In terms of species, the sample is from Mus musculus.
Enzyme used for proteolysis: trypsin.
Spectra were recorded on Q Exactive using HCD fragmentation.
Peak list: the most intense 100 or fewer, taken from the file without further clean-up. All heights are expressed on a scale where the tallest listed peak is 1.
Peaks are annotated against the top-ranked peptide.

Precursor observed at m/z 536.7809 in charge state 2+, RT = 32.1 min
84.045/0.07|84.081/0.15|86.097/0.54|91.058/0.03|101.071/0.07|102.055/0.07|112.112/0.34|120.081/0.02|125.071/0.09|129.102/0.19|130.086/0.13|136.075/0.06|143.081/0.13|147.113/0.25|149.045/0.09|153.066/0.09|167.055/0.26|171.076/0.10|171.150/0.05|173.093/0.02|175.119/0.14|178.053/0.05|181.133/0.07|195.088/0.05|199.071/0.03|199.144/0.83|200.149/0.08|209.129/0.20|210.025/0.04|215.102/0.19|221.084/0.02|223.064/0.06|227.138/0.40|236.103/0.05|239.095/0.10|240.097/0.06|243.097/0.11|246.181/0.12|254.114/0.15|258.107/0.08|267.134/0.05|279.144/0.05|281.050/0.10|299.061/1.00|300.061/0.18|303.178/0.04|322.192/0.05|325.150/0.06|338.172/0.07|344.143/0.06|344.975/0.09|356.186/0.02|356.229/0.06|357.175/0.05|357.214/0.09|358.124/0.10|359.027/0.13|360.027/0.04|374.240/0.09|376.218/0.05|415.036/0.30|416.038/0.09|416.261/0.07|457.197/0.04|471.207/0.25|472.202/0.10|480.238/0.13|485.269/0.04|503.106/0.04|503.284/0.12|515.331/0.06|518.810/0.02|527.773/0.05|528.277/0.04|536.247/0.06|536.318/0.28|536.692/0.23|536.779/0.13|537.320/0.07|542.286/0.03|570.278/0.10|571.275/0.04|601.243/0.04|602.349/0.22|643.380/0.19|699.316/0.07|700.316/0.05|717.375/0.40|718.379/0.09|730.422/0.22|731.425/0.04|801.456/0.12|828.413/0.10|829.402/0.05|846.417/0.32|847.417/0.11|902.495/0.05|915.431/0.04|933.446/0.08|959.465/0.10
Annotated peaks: 147.113 [y1] | 246.181 [y2] | 374.240 [y3] | 503.284 [y4] | 602.349 [y5] | 717.375 [y6] | 846.417 [y7] | 933.446 [y8] | 227.138 [b2] | 356.186 [b3] | 471.207 [b4] | 570.278 [b5] | 699.316 [b6] | 129.102 [y1-18] | 130.086 [y1-17] | 356.229 [y3-18] | 357.214 [y3-17] | 485.269 [y4-18] | 828.413 [y7-18] | 829.402 [y7-17] | 915.431 [y8-18] | 209.129 [b2-18] | 338.172 [b3-18] | 112.112 [a1] | 199.144 [a2] | 527.773 [prec-18(2+)] | 536.779 [prec(2+)] | 215.102 [internal-DV] | 240.097 [internal-EQ-18] | 258.107 [internal-EQ] | 344.143 [internal-EDV] | 357.175 [internal-VEQ] | 472.202 [internal-DVEQ] | 84.045 [immonium E-18] | 84.081 [immonium K-17] | 86.097 [immonium L/I] | 101.071 [immonium Q] | 102.055 [immonium E] | 200.149 [a2 iso1] | 528.277 [prec-18(2+) iso1] | 700.316 [b6 iso1] | 718.379 [y6 iso1] | 847.417 [y7 iso1]
Best candidate: (+26)-LSEDVEQVK
Match probability: 85%
Other contenders: none in contention
Theoretical neutral mass: 1071.5448 Da
Share of listed intensity explained: 52%
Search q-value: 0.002
Taxon: Mus musculus
Neutral mass: 1071.547 Da